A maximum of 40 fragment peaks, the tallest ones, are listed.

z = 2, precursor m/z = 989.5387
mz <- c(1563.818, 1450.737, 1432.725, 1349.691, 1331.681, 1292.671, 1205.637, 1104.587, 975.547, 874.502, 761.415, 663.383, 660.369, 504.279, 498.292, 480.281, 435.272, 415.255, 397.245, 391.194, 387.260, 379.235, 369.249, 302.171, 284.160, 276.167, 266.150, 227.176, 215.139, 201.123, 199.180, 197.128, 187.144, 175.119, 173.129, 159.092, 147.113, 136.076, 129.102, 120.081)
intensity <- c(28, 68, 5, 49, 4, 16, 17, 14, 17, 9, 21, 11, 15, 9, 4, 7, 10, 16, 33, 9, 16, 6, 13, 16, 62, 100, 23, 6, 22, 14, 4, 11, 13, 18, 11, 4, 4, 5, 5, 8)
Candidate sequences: {"LTSIITGSTETITGVIDTR": "99%"}
PTMs: none | Molecular formula: C84H148N22O32 | Precursor error: -0.1 ppm | Explained intensity: 85% | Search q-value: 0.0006 | Measured neutral mass: 1977.063 Da | Residues the ladder does not order: L1-T2, T9-E10, G14-V15
Peak identities: 173.129 (internal SI-CO), 175.119 (y1), 187.144 (a2), 197.128 (b2-H2O), 199.180 (internal II-CO), 201.123 (internal SI), 215.139 (b2), 227.176 (internal II), 276.167 (y2), 284.160 (b3-H2O), 302.171 (b3), 387.260 (a4), 391.194 (y3), 397.245 (b4-H2O), 415.255 (b4), 504.279 (y4), 660.369 (y6), 761.415 (y7), 975.547 (y9), 1104.587 (b11), 1205.637 (y11), 1292.671 (y12), 1331.681 (y13-H2O), 1349.691 (y13), 1432.725 (y14-H2O), 1450.737 (y14), 1563.818 (y15)

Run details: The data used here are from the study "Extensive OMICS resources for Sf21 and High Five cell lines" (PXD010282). The study covers Spodoptera frugiperda and Trichoplusia ni. Recorded for this sample: strain: Sf21; material: cells; extract: tryptic peptides, high pH reversed-phase prefractionated; method: MaxQuant Andromeda peak list, HCD FTMS. Protease: trypsin. The software merged each recognised isotope cluster into one peak at charge 1.